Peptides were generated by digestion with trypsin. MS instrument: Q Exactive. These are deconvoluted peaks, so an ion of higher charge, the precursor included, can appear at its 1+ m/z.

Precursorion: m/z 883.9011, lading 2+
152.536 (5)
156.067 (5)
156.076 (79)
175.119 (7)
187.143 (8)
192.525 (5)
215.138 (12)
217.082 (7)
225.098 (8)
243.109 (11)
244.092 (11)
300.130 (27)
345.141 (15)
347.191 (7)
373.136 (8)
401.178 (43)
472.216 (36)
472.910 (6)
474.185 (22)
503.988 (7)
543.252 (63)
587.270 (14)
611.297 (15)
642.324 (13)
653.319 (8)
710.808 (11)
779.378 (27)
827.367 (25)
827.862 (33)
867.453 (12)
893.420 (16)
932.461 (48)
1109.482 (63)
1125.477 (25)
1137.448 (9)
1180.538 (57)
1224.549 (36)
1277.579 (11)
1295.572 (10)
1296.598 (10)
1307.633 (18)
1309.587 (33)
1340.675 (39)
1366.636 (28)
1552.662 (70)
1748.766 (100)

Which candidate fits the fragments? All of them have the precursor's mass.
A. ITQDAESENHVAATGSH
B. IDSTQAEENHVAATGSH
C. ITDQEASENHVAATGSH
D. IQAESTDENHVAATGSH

It's C: ITDQEASENHVAATGSH. b and y ions matched to peaks: 18 for A, 14 for B, 20 for C and 14 for D.

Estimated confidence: 99%
Ions assigned: [(156.076, "y1"), (187.143, "a2"), (215.138, "b2"), (217.082, "internal-TD"), (225.098, "y2-H2O"), (243.109, "y2"), (244.092, "internal-DQ"), (300.130, "y3"), (345.141, "internal-TDQ"), (373.136, "internal-DQE"), (401.178, "y4"), (472.216, "y5"), (474.185, "internal-TDQE"), (543.252, "y6"), (587.270, "b5"), (642.324, "y7"), (710.808, "y14-NH3(2+)"), (779.378, "y8"), (827.367, "y16(2+)"), (827.862, "y16(2+) 13C"), (893.420, "y9"), (1109.482, "y11"), (1125.477, "b10"), (1180.538, "y12"), (1224.549, "b11"), (1277.579, "b12-H2O"), (1295.572, "b12"), (1309.587, "y13"), (1366.636, "b13"), (1552.662, "y15")]